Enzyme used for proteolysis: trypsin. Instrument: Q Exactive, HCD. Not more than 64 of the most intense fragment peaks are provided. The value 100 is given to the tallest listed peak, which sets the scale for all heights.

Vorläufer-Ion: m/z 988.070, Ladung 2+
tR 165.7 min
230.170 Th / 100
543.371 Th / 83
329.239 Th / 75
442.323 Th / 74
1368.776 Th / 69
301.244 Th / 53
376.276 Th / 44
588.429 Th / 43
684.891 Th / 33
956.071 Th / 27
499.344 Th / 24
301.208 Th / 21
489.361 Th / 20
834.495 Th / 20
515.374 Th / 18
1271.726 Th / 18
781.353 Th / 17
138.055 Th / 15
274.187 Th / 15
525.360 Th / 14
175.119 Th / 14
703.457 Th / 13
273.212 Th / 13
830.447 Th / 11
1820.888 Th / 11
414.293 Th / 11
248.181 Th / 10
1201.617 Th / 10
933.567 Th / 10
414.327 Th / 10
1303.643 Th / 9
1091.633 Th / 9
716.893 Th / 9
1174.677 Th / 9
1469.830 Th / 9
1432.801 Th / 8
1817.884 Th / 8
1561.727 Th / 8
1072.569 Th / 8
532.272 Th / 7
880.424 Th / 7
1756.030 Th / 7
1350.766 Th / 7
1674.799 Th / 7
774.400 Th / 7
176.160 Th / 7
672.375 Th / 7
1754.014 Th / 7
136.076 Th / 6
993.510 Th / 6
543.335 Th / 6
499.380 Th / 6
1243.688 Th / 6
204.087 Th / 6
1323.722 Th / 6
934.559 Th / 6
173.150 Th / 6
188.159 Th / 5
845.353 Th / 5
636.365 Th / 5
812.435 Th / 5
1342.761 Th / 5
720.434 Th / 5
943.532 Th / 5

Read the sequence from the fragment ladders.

The precursor sits at m/z 988.070 with charge 2+, so the neutral mass is 1974.125 Da.

Here is the y series, read from the C-terminus and starting from water plus a proton (19.018):
y1 376.276: +357.258 = K(+229.16)
y2 489.361: +113.085 = L/I
y3 588.429: +99.068 = V
y4 703.457: +115.028 = D
y5 834.495: +131.038 = M
y6 933.567: +99.072 = V
y8 1091.633: +158.066 = a gap, perhaps A + S, or G + T
Last y ion to whole peptide (MH+): 883.50 = an open gap

The b ions, taken from the N-terminus, build up from a proton (1.007):
b1 329.239: +328.232 = V with the terminal +229.16
b2 442.323: +113.084 = L/I
b3 543.371: +101.048 = T

Given the precursor mass, the b ion at 543.371 and the y ion at 1091.633 break bonds that are 341.14 apart: an open gap

Putting the steps together: [TMT6plex]-VLT{341.14}{158.066}VMDVLK[TMT6plex]. This is not a full sequence. Leu and Ile weigh the same, so both are written L.

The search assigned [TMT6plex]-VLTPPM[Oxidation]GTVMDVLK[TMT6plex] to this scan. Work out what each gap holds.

Gap 341.14 -> PPM[Oxidation] (341.141)
Gap 158.066 -> GT (158.069)
Calculated mass 1974.130 Da; observed 1974.125 Da.

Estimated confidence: firm
Identified fragments: intact tag at 230.170; a1 at 301.244; b1 at 329.239; y1 at 376.276; a2 at 414.327; b2 at 442.323; y2 at 489.361; a3 at 515.374; b3-H2O at 525.360; b3 at 543.371; y3 at 588.429; y11-CH4SO^2+ at 684.891; y4 at 703.457; y11^2+ at 716.893; y5 at 834.495; y6 at 933.567; p-CH4SO^2+ at 956.071; y8 at 1091.633; y9-CH4SO at 1174.677; y10-CH4SO at 1271.726; b11-CH4SO at 1323.722; y11-CH4SO at 1368.776; y12-CH4SO at 1469.830